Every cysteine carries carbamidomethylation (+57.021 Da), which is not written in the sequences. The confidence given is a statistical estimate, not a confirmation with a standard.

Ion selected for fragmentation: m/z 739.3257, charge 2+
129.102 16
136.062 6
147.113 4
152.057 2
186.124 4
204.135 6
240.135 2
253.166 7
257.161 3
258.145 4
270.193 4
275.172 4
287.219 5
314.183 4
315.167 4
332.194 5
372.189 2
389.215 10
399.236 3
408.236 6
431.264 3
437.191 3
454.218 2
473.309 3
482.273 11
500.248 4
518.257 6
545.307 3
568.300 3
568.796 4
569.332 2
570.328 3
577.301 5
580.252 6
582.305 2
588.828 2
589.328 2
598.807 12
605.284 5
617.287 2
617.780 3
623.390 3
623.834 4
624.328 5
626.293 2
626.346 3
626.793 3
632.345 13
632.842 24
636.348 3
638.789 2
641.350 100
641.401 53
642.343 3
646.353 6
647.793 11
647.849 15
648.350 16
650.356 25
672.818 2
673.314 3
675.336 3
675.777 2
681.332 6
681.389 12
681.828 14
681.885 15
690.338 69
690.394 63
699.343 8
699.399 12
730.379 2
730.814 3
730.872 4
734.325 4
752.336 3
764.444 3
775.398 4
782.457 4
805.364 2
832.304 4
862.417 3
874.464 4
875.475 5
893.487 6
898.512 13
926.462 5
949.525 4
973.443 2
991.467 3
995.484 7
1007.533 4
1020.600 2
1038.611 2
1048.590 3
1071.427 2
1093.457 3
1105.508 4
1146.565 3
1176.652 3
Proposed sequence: IRS(ph)S(ph)VEKENQK [99%]
Modified residues: phosphorylation on S3 and phosphorylation on S4; Monoisotopic mass: 1476.6375 Da; Explained intensity: 23%; Neutral mass: 1476.637 Da
Peak assignments: 129.10: y1-H2O, 147.11: y1, 253.17: b2-NH3, 257.16: y2-H2O, 258.15: y2-NH3, 270.19: b2, 275.17: y2, 315.17: y5-NH3^2, 372.19: y3-NH3, 389.22: y3, 437.19: b3, 500.25: y4-H2O, 518.26: y4, 605.28: b5-H3PO4, 617.29: b10-H3PO4^2, 617.78: b10-H3PO4^2 iso1, 646.35: y5, 690.34: parent-H3PO4^2, 730.81: parent-NH3^2, 734.33: b6-H3PO4, 775.40: y6, 832.30: b6, 862.42: b7-H3PO4, 874.46: y7, 991.47: b8-H3PO4, 1071.43: b8-H2O, 1105.51: b9-H3PO4

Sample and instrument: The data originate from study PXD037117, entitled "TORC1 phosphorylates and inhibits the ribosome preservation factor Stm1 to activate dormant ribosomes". Organisms in this study: Saccharomyces cerevisiae and Homo sapiens. Conditions of this sample: extract: phosphopeptides (Fe(III)-IMAC enrichment). Instrument: Orbitrap Fusion Lumos.